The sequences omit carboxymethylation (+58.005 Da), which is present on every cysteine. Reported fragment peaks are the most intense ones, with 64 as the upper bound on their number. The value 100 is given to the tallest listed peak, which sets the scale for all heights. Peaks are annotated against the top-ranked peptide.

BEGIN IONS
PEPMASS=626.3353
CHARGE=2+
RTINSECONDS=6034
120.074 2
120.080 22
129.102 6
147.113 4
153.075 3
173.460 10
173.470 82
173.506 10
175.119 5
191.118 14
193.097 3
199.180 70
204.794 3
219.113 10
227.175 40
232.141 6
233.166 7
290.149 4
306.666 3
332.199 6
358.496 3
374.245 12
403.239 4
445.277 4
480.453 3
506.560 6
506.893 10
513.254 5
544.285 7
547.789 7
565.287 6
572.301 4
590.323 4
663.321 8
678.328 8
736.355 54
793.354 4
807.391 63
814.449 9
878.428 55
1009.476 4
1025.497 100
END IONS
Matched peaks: 175.119 y1, 232.141 y2, 565.287 y4, 736.355 y6, 807.391 y7, 878.428 y8, 1025.497 y9, 513.254 y9++, 227.175 b2, 374.245 b3, 445.277 b4, 199.180 a2, 191.118 int FA-CO, 219.113 int FA, 290.149 int FAA, 332.199 int IFA, 120.080 imm F
Possible sequences: {"IIFAAGNFWGR": "secure"}
Molecular formula: C61H86N16O13; Monoisotopic mass: 1250.6560 Da; Precursor error: +0.0 ppm; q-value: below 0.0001; Order taken from the database: G6-N7, F8-W9

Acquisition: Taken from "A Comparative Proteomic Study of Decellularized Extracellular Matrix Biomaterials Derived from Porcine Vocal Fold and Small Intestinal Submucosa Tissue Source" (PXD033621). Sample origin: Sus scrofa. Sample conditions: material: vocal fold; treatment: native (not decellularized). For digestion, trypsin was used. These spectra were measured on Orbitrap Fusion.